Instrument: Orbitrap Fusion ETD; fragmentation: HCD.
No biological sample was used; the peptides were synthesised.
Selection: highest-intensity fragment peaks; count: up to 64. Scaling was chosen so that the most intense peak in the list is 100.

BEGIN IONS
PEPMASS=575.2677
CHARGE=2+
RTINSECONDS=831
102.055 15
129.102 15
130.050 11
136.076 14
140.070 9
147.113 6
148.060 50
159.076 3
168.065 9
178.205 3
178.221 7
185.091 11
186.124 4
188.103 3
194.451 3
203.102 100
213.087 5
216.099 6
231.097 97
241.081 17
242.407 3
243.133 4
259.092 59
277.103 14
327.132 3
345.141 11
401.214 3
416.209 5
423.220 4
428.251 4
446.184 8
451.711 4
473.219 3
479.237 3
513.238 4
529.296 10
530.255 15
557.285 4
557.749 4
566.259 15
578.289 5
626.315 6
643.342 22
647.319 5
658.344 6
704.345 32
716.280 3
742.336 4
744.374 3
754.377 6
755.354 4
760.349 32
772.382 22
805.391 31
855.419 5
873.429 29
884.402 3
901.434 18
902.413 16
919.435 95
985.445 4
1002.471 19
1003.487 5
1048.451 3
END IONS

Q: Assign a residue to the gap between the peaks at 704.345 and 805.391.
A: The distance between the peaks is 101.046, which fits the residue mass of threonine (T), 101.048.

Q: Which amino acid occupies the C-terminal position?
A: E, glutamate.

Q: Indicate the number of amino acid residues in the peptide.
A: Peptide length = 10 residues.

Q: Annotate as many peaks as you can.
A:
148.060	y1 +E
277.103	y2 +E
647.319	y5 +KEI
704.345	y6 +G
805.391	y7 +T
919.435	y8 +N
231.097	b2 +TE
345.141	b3 +N
446.184	b4 +T
760.349	b7 +GKE
873.429	b8 +I
1002.471	b9 +E
130.050	y1-H2O
259.092	y2-H2O
901.434	y8-H2O
902.413	y8-NH3
451.711	y8-NH3^2
213.087	b2-H2O
327.132	b3-H2O
742.336	b7-H2O
855.419	b8-H2O
985.445	b9-NH3
203.102	a2
566.259	prec-H2O^2
159.076	int(TG)
186.124	int(GK)
188.103	int(NT-CO)
216.099	int(NT)
243.133	int(EI)
401.214	int(NTGK)
416.209	int(TGKE)
428.251	int(GKEI)
102.055	imm. E
1003.487	b9 13C

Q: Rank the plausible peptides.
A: TENTGKEIEE
P(correct): 99%

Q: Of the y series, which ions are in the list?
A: y1, y2, y5, y6, y7 and y8.

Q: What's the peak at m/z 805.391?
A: The identity of the m/z 805.391 peak is y7: the last 7 residues (TGKEIEE), charge 1+.

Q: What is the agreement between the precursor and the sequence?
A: Calculation gives m/z 575.2671, hence an error of +1.0 ppm.

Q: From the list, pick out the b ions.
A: b2, b3, b4, b7, b8 and b9.